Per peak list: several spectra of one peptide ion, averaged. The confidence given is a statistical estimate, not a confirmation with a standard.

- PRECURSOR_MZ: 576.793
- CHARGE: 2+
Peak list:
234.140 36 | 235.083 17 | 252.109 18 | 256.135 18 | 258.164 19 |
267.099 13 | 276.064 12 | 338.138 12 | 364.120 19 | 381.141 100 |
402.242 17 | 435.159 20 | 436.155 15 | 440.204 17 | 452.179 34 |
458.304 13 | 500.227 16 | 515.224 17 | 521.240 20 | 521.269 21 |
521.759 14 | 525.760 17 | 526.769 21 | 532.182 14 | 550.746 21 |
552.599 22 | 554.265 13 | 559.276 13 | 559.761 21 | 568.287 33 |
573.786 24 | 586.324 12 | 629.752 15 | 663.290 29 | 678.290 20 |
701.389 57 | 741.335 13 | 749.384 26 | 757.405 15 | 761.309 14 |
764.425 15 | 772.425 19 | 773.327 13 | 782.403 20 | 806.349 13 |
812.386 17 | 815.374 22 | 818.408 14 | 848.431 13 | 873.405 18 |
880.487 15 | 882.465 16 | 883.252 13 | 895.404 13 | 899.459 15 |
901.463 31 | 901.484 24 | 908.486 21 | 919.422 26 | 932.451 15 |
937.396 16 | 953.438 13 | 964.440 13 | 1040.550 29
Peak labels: y(2) +SK at 234.140, y(6) at 701.389, y(7) +A at 772.425, y(8) +E at 901.484, b(2) +NH at 252.109, b(3) +E at 381.141, b(4) +A at 452.179, b(7) +PWA at 806.349, b(8) +L at 919.422, y(5)-H2O at 586.324, b(2)-NH3 at 235.083, b(3)-NH3 at 364.120, b(4)-NH3 at 435.159, b(8)-H2O at 901.463, prec-NH3++ at 568.287, internal-HEA at 338.138
Likeliest peptide: NHEAPWALSK
Posterior probability: 99%
Modified residues: none | Molecular formula: C52H77N15O15 | Theoretical neutral mass: 1151.5724 Da | Intensity explained: 36% | Bond coverage: 5 of 9

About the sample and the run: The origin of the sample is Zea mays. Fragmentation used: CID.